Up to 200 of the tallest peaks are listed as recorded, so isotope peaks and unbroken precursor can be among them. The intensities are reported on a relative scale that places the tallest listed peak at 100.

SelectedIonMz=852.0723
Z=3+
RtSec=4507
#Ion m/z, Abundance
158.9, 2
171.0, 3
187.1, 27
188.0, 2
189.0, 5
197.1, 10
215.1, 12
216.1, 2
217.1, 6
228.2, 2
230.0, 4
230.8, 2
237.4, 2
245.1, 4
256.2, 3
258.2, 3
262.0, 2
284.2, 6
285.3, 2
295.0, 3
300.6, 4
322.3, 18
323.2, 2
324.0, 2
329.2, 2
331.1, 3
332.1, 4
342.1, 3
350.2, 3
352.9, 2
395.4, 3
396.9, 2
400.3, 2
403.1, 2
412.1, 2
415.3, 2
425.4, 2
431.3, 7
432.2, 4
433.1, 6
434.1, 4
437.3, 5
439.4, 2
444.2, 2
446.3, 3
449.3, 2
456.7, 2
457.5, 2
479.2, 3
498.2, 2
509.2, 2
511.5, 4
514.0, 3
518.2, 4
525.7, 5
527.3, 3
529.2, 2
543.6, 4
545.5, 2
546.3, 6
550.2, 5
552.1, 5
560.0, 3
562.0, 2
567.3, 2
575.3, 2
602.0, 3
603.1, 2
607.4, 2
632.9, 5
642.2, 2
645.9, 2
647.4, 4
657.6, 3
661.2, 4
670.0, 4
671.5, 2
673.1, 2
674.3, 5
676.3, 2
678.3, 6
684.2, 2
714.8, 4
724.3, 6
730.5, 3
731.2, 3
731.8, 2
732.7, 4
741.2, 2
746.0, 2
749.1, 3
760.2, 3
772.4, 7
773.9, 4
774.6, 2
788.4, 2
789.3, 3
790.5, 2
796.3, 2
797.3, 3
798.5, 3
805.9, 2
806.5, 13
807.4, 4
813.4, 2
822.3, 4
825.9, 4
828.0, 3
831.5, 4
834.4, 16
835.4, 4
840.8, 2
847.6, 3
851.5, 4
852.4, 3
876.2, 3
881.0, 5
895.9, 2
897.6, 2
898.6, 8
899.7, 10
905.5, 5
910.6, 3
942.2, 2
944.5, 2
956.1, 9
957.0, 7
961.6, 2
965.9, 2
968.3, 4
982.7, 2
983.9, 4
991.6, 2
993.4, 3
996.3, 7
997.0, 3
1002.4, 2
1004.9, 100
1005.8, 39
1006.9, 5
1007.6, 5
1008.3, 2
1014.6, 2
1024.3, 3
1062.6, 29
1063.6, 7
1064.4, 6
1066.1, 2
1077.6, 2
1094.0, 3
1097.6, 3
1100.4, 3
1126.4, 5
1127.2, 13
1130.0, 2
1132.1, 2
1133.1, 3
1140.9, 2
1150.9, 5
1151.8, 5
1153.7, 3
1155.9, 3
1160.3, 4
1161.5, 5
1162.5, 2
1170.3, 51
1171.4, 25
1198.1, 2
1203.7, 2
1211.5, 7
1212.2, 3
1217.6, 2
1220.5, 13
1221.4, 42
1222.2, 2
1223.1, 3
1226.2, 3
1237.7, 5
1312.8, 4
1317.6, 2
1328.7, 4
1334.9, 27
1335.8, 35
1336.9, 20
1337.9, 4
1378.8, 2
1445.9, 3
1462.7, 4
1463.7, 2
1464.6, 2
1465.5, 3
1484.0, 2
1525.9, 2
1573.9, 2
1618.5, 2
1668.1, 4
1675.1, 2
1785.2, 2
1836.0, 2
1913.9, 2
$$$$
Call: ITSEN(+0.98)PDEGFKPSSGTVQELNFR as its M+1 isotope
Chance of being right: 40%
Runners-up: ITSEN(+0.98)PDEGFKPSSGTVQELN(+0.98)FR, probability 40%; ITSENPDEGFKPSSGTVQELN(+0.98)FR as its M+1 isotope, probability 5%
Peak assignments (best match):
y2: 322.3
y5: 678.3
y6: 806.5
y7: 905.5
y11: 1237.7
y12: 1334.9
y15^2: 834.4
y16^2: 898.6
y17^2: 956.1
y18^2: 1004.9
y21^2: 1170.3
y22^2: 1220.5
b2: 215.1
b4: 431.3
b5: 546.3
b2-18: 197.1
b3-18: 284.2
b5-17: 529.2
a2: 187.1
y6 iso1: 807.4

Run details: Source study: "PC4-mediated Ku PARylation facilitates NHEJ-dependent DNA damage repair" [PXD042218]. Sample species: Homo sapiens. The sample: strain: Huh7; material: cell lysate; treatment: immunoprecipitation with anti-PC4 antibody; extract: anti-PC4 immunoprecipitate. The proteins were cleaved with trypsin. MS/MS on Orbitrap Fusion, fragmentation by HCD. Expect fragment mass errors of up to 0.5 m/z.